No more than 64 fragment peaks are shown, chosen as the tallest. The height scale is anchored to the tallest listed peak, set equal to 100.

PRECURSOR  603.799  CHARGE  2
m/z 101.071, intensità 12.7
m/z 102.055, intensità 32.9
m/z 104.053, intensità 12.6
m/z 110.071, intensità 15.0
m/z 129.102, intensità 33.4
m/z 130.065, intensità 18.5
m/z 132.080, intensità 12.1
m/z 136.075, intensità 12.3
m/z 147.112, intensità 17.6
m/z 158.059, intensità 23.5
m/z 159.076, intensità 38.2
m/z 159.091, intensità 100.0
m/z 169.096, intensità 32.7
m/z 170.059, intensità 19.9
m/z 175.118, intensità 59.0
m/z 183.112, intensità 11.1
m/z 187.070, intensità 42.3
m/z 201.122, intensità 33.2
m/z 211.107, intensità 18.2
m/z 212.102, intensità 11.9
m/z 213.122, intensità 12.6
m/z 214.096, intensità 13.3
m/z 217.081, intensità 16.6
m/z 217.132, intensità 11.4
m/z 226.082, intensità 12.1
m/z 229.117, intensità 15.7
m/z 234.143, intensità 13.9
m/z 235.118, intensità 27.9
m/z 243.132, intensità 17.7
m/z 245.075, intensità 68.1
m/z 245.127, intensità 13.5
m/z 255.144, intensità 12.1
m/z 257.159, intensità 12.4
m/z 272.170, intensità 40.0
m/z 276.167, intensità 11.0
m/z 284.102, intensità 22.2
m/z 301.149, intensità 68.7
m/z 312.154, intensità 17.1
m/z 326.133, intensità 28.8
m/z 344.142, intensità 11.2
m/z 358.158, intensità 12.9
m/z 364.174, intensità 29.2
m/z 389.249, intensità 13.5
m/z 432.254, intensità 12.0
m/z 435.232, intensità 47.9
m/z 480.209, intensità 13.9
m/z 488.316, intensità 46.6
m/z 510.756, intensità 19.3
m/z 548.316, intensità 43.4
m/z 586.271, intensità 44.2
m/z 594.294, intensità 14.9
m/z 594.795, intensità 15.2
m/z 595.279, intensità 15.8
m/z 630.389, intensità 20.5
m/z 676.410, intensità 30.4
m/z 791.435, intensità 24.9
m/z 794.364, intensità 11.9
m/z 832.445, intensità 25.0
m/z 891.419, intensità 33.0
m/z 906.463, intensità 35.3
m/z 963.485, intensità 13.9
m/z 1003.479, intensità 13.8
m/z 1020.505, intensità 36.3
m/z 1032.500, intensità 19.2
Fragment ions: imm. Y at 136.08, imm. W at 159.09, y1 at 175.12, y2-NH3 at 255.14, y2 at 272.17, b2-NH3 at 284.10, y3 at 435.23, y8++ at 510.76, y4 at 548.32, p-H2O++ at 594.80, p-NH3++ at 595.28, y5 at 676.41, y6 at 791.44, y7 at 906.46, y8-NH3 at 1003.48, y8 at 1020.51
Peptide call: WNDDKLYPR - 99%
PTMs: none
Molecular formula: C55H79N15O16
Theoretical neutral mass: 1205.5829 Da
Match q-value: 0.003
Precursor neutral mass: 1205.583 Da
Peptide ends: one end was not made by the enzyme

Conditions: Organism of origin: Actinia fragacea. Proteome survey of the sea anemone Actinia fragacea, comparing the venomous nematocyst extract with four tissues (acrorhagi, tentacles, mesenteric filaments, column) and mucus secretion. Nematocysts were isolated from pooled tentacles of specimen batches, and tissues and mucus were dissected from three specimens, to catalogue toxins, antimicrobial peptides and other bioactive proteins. Sample conditions: extract: SDT buffer protein extract, trypsin digest. Digestion enzyme: trypsin. Instrument for these spectra: Q Exactive HF.